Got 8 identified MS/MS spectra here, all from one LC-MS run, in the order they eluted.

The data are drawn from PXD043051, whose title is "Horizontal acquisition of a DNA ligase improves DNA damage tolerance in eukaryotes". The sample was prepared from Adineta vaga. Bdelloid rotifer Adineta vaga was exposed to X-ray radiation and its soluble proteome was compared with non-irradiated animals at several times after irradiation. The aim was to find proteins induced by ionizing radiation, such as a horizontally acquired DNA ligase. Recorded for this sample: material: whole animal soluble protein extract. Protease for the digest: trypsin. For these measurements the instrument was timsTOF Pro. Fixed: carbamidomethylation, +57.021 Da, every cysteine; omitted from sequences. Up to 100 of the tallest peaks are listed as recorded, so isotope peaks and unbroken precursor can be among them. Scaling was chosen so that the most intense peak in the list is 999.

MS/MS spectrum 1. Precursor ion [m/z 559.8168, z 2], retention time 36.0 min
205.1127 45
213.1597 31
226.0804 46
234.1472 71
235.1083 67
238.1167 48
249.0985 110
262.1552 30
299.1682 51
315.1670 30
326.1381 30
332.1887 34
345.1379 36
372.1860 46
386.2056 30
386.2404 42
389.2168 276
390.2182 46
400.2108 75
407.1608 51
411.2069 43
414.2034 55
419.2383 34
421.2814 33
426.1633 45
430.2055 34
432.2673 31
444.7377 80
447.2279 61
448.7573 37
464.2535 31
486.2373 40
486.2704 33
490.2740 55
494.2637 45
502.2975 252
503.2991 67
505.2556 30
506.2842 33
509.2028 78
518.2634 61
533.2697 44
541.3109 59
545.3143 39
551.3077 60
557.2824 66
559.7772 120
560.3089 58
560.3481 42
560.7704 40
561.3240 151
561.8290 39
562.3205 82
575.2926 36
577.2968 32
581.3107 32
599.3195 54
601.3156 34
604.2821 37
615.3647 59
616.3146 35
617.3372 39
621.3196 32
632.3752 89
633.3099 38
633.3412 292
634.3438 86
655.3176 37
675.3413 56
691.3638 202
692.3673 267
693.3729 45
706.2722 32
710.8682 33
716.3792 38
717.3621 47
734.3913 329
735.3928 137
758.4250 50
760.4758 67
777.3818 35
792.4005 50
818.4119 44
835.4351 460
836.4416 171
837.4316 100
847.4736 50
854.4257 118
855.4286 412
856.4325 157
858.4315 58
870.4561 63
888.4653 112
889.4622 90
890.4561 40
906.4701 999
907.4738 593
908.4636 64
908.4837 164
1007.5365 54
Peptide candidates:
1) LVATTMLGQGK, firm, 99%
Formula: C48H87N13O15S
Observed mass: 1117.619 Da
Fragment ions:
mz,ion
332.19,y3
389.22,y4
502.30,y5
633.34,y6
734.39,y7
835.44,y8
906.47,y9
213.16,b2
617.34,b6
315.17,y3-17
372.19,y4-17
616.31,y6-17
716.38,y7-18
717.36,y7-17
818.41,y8-17
888.47,y9-18
444.74,y9-18(2+)
494.26,y10-18(2+)
599.32,b6-18
551.31,p-17(2+)
447.23,int(TTML)
390.22,y4 M+1
503.30,y5 M+1
634.34,y6 M+1
735.39,y7 M+1
836.44,y8 M+1
889.46,y9-18 M+1
907.47,y9 M+1
908.48,y9 M+2

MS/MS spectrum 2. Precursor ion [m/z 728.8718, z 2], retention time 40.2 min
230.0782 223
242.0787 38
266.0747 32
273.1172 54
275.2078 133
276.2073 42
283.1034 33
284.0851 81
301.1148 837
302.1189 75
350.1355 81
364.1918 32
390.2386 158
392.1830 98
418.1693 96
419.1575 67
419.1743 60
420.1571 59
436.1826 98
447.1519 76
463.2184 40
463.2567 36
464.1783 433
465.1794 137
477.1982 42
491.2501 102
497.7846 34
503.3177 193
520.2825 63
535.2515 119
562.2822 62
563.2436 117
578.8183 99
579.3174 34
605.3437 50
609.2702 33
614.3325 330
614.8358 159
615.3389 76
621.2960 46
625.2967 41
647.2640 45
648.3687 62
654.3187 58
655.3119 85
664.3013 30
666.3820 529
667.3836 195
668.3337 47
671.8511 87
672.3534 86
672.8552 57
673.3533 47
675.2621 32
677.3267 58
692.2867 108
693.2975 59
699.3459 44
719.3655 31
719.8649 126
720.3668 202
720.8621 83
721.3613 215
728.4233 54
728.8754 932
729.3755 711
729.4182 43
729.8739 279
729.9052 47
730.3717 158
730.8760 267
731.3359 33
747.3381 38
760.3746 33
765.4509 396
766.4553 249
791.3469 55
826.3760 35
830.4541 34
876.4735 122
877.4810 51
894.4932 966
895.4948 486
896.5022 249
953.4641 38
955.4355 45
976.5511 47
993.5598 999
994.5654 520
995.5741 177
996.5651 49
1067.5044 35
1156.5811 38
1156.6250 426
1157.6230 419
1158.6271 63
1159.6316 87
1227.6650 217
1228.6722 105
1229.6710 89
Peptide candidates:
1) NDAYVEVYLDKK, firm, 99%
Formula: C66H101N15O22
Observed mass: 1455.729 Da
Fragment ions:
mz,ion
275.21,y2
390.24,y3
503.32,y4
666.38,y5
765.45,y6
894.49,y7
993.56,y8
1156.63,y9
578.82,y9(2+)
1227.67,y10
614.33,y10(2+)
671.85,y11(2+)
230.08,b2
301.11,b3
464.18,b4
563.24,b5
692.29,b6
791.35,b7
1067.50,b9
648.37,y5-18
876.47,y7-18
283.10,b3-18
284.09,b3-17
447.15,b4-17
675.26,b6-17
273.12,a3
436.18,a4
535.25,a5
719.86,p-18(2+)
720.37,p-17(2+)
350.14,int(DAY)
392.18,int(YVE)
463.22,int(AYVE)
491.25,int(YVEV)
302.12,b3 M+1
465.18,b4 M+1
579.32,y9(2+) M+1
614.84,y10(2+) M+1
615.34,y10(2+) M+2
667.38,y5 M+1
672.35,y11(2+) M+1
672.86,y11(2+) M+2
673.35,y11(2+) M+3
720.86,p-17(2+) M+1
766.46,y6 M+1
877.48,y7-18 M+1
895.49,y7 M+1
896.50,y7 M+2
994.57,y8 M+1
995.57,y8 M+2
1157.62,y9 M+1
1158.63,y9 M+2
1159.63,y9 M+3
1228.67,y10 M+1
1229.67,y10 M+2

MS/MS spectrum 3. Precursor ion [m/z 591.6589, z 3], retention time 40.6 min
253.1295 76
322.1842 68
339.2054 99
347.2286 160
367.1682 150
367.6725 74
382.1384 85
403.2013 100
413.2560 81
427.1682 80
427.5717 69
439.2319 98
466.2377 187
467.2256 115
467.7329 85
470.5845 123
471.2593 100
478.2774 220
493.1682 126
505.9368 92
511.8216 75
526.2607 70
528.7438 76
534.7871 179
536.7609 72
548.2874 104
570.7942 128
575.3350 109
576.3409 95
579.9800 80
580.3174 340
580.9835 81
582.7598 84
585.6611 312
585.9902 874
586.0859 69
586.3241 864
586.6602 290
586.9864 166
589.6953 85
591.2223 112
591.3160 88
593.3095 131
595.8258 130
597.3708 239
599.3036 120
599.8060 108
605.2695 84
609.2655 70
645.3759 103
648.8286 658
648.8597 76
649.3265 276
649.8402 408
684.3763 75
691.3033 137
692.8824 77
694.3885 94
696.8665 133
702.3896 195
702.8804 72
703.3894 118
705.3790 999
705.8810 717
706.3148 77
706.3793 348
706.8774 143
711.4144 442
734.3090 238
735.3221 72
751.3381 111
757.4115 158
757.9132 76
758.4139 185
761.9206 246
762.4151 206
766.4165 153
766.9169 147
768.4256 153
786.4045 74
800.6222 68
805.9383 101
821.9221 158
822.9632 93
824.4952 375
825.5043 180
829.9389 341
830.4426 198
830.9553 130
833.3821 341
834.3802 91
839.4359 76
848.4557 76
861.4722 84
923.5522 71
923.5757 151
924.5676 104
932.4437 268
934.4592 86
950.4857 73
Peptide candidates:
1) QIQDHEVVLNHLISK, firm, 99%
Formula: C78H129N23O24
Observed mass: 1771.955 Da
Fragment ions:
mz,ion
347.23,y3
597.37,y5
711.41,y6
824.50,y7
923.58,y8
511.82,y9(2+)
702.39,y12(2+)
766.42,y13(2+)
822.96,y14(2+)
751.34,b6
694.39,y6-17
757.41,y13-18(2+)
467.23,b4-18
605.27,b5-17
734.31,b6-17
367.17,b6-18(2+)
833.38,b7-17
932.44,b8-17
466.24,b8-18(2+)
648.83,b11-17(2+)
585.66,p-18(3+)
585.99,p-17(3+)
382.14,int(DHE)
478.28,int(LNHL)
367.67,b6-18(2+) M+1
586.32,p-17(3+) M+1
586.66,p-17(3+) M+2
649.33,b11-17(2+) M+1
757.91,y13-18(2+) M+1
766.92,y13(2+) M+1
825.50,y7 M+1
834.38,b7-17 M+1

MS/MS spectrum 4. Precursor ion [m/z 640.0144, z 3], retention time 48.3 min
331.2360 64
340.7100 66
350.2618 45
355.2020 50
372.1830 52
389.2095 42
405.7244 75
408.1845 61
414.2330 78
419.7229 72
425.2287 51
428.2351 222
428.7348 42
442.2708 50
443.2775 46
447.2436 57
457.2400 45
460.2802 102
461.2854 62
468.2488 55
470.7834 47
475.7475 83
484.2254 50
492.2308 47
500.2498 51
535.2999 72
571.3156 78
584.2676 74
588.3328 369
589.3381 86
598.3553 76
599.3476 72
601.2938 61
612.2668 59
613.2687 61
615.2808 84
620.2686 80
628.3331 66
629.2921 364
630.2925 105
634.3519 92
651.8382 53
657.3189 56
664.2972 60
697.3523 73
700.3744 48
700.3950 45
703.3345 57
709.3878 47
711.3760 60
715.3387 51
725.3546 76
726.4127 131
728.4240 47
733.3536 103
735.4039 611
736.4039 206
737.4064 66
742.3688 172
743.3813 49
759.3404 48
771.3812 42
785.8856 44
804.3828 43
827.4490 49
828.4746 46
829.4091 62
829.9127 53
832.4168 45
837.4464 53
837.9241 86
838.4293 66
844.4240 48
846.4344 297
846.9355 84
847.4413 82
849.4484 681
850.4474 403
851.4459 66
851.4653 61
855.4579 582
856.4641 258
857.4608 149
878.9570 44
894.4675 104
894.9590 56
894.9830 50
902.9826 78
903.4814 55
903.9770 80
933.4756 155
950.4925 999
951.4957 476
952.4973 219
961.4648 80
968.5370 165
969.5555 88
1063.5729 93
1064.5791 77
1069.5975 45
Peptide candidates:
1) IIKDQQEITNFQELAK, firm, 99%
Formula: C85H140N22O28
Observed mass: 1917.021 Da
Fragment ions:
mz,ion
331.24,y3
460.28,y4
588.33,y5
735.40,y6
849.45,y7
425.23,y7(2+)
950.49,y8
475.75,y8(2+)
1063.57,y9
846.43,y14(2+)
902.98,y15(2+)
598.36,b5
726.41,b6
855.46,b7
428.24,b7(2+)
968.54,b8
1069.60,b9
535.30,b9(2+)
442.27,y4-18
571.32,y5-17
832.42,y7-17
933.48,y8-17
651.84,y11-18(2+)
837.92,y14-17(2+)
894.47,y15-17(2+)
709.39,b6-17
355.20,b6-17(2+)
837.45,b7-18
419.72,b7-17(2+)
785.89,b13-17(2+)
634.35,p-17(3+)
500.25,int(KDQQ)
428.73,b7(2+) M+1
461.29,y4 M+1
589.34,y5 M+1
736.40,y6 M+1
737.41,y6 M+2
838.43,y14-17(2+) M+1
846.94,y14(2+) M+1
847.44,y14(2+) M+2
850.45,y7 M+1
851.45,y7 M+2
856.46,b7 M+1
857.46,b7 M+2
903.48,y15(2+) M+1
903.98,y15(2+) M+2
951.50,y8 M+1
952.50,y8 M+2
1064.58,y9 M+1

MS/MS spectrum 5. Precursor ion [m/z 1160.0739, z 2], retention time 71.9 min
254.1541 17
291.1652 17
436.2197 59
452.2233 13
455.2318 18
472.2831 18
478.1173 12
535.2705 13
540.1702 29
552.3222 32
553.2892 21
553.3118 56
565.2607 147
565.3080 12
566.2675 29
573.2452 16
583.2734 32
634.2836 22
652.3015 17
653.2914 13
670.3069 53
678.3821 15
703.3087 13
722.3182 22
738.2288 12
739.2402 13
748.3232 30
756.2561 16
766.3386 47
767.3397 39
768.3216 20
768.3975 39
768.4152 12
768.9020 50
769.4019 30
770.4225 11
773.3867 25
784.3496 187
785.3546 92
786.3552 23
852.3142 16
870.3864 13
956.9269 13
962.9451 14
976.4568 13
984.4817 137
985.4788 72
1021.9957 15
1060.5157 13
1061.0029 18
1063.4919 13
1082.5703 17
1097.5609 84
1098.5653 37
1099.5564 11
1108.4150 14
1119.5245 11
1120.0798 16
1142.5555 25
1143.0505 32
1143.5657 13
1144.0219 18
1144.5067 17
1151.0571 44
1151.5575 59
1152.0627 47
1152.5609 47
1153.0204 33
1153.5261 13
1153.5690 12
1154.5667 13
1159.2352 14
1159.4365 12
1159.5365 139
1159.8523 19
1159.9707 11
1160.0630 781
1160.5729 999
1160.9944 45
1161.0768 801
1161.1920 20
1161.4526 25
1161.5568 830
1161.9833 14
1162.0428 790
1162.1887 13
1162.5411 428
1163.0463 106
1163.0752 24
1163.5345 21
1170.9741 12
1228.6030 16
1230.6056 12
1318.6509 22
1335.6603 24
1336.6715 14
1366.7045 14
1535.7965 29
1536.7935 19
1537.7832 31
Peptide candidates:
1) EPINESNPPLMLPNGYVYGSK, firm, 99%
Formula: C104H159N25O33S
Observed mass: 2318.133 Da
Fragment ions:
mz,ion
291.17,y3
553.29,y5
773.39,y7
984.48,y9
1097.56,y10
1228.60,y11
1535.80,y14
768.40,y14(2+)
583.27,b5
670.31,b6
784.35,b7
1335.66,b12
870.39,y8-17
436.22,b4-18
565.26,b5-18
652.30,b6-18
766.34,b7-18
1318.65,b12-17
1151.06,p-18(2+)
1160.06,p(2+)
552.32,int(PPLML)
566.27,b5-18 M+1
767.34,b7-18 M+1
768.90,y14(2+) M+1
769.40,y14(2+) M+2
785.35,b7 M+1
786.36,b7 M+2
985.48,y9 M+1
1098.57,y10 M+1
1151.56,p-18(2+) M+1
1152.06,p-18(2+) M+2
1152.56,p-18(2+) M+3
1160.57,p(2+) M+1
1161.08,p(2+) M+2
1336.67,b12 M+1
1536.79,y14 M+1

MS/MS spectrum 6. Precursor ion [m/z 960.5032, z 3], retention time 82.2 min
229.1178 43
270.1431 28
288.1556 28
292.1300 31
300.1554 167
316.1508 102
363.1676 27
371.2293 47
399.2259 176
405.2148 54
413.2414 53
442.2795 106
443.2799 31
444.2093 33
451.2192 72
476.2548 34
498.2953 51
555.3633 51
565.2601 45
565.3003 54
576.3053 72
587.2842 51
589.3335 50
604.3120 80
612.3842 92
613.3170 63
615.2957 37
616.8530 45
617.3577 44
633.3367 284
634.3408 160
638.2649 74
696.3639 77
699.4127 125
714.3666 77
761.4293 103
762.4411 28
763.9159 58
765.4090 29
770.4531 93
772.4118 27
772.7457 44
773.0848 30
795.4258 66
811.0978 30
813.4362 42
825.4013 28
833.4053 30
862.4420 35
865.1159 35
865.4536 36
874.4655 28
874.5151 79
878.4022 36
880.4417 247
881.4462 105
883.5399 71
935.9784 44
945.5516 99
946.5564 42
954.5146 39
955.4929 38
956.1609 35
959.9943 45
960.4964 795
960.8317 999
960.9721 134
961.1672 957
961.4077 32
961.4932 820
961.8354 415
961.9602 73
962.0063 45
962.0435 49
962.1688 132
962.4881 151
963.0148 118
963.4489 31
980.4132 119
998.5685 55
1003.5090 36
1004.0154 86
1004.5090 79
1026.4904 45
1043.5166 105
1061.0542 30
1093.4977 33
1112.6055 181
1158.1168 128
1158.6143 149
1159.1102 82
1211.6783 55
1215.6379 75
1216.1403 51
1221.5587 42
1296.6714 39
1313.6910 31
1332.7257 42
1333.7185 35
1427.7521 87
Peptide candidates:
1) STVYNPVLHFTCLDSSIAIKPVFDR, good, 90%
Formula: C131H203N33O38S
Observed mass: 2878.488 Da
Fragment ions:
mz,ion
633.34,y5
761.43,y6
874.52,y7
945.55,y8
616.85,y11(2+)
1003.51,y17(2+)
1158.12,y20(2+)
1296.67,y22(2+)
288.16,b3
451.22,b4
565.26,b5
874.47,b8
270.14,b3-18
960.50,p(3+)
617.36,y11(2+) M+1
634.34,y5 M+1
946.56,y8 M+1
960.83,p(3+) M+1
961.17,p(3+) M+2
961.49,p(3+) M+3
1158.61,y20(2+) M+1
1159.11,y20(2+) M+2

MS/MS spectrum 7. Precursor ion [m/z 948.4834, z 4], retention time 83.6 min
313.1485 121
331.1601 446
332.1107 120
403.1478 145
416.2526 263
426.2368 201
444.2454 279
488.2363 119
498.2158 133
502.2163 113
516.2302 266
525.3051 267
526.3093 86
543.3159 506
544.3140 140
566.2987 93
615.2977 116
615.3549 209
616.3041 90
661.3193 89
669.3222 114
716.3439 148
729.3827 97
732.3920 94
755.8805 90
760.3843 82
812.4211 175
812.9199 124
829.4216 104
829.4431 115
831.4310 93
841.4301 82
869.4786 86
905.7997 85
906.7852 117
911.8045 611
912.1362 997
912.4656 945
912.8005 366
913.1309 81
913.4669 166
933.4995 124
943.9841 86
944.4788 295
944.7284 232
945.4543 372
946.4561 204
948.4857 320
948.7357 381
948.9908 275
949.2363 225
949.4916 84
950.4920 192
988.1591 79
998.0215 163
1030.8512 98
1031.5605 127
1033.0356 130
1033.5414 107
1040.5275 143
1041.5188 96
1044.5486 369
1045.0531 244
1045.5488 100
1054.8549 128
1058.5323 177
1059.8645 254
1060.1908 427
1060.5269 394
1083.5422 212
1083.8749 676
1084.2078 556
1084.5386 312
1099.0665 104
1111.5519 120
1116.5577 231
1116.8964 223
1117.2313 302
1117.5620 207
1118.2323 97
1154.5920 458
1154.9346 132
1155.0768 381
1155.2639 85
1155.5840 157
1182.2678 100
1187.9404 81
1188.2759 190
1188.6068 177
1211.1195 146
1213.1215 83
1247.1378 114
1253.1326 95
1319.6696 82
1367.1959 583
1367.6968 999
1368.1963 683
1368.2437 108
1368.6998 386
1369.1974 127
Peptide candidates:
1) TQTLVASEDIPNTLNEAEQLLNQHQTIKEEIDR, firm, 99%
Formula: C160H264N46O60
Observed mass: 3789.904 Da
Fragment ions:
mz,ion
661.32,y5
566.30,y9(2+)
755.88,y12(2+)
812.42,y13(2+)
1033.04,y17(2+)
1154.59,y19(2+)
1211.12,y20(2+)
841.43,y21(3+)
1367.20,y23(2+)
911.80,y23(3+)
1030.85,y26(3+)
1059.86,y27(3+)
1083.54,y28(3+)
1116.56,y29(3+)
1187.94,y31(3+)
331.16,b3
444.25,b4
543.32,b5
945.45,b9
1058.53,b10
1253.13,y21-17(2+)
313.15,b3-18
426.24,b4-18
525.31,b5-18
1040.53,b10-18
416.25,a4
948.49,p(4+)
332.11,int(SED)
403.15,int(ASED)
669.32,int(PNTLNE)
526.31,b5-18 M+1
544.31,b5 M+1
812.92,y13(2+) M+1
912.14,y23(3+) M+1
912.47,y23(3+) M+2
912.80,y23(3+) M+3
946.46,b9 M+1
948.74,p(4+) M+1
948.99,p(4+) M+2
949.24,p(4+) M+3
1033.54,y17(2+) M+1
1060.19,y27(3+) M+1
1060.53,y27(3+) M+2
1083.87,y28(3+) M+1
1084.21,y28(3+) M+2
1084.54,y28(3+) M+3
1116.90,y29(3+) M+1
1117.23,y29(3+) M+2
1117.56,y29(3+) M+3
1188.28,y31(3+) M+1
1188.61,y31(3+) M+2
1367.70,y23(2+) M+1
1368.20,y23(2+) M+2
1368.70,y23(2+) M+3

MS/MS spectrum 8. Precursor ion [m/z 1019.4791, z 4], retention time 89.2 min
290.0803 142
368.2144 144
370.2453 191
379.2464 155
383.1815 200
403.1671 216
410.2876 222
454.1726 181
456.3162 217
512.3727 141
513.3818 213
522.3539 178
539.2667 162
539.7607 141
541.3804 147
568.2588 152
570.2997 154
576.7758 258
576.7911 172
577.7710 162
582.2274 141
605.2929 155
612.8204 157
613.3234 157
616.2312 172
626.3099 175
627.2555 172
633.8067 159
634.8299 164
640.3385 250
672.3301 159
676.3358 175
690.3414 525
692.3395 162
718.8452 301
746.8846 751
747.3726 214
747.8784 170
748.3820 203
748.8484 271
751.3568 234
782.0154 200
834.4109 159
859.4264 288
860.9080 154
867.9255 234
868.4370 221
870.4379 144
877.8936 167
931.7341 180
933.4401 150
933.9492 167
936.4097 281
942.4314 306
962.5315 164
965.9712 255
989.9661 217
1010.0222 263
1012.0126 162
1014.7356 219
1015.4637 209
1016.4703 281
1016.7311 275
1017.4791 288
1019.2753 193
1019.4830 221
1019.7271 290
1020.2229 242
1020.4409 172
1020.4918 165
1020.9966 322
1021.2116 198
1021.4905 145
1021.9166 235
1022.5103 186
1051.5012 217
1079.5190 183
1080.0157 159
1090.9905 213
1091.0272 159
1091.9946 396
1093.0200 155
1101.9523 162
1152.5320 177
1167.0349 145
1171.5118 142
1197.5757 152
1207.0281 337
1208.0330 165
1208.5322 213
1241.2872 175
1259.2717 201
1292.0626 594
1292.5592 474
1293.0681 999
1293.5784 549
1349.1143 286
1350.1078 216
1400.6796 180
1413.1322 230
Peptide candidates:
1) ECISIHVGQAGVQIGNACWELYCLEHGIEPDGTFSK, good, 90%
Formula: C177H268N48O57S3
Observed mass: 4073.887 Da
Fragment ions:
mz,ion
751.36,y7
933.44,y16(2+)
1090.99,y18(2+)
1292.06,y22(2+)
290.08,b2
403.17,b3
1152.53,b11
576.78,b11(2+)
626.31,b12(2+)
690.34,b13(2+)
746.88,b14(2+)
867.93,b17(2+)
539.27,b10-18(2+)
539.76,b10-17(2+)
568.26,b11-17(2+)
859.43,b17-17(2+)
933.95,y16(2+) M+1
1292.56,y22(2+) M+1
1293.07,y22(2+) M+2
1293.58,y22(2+) M+3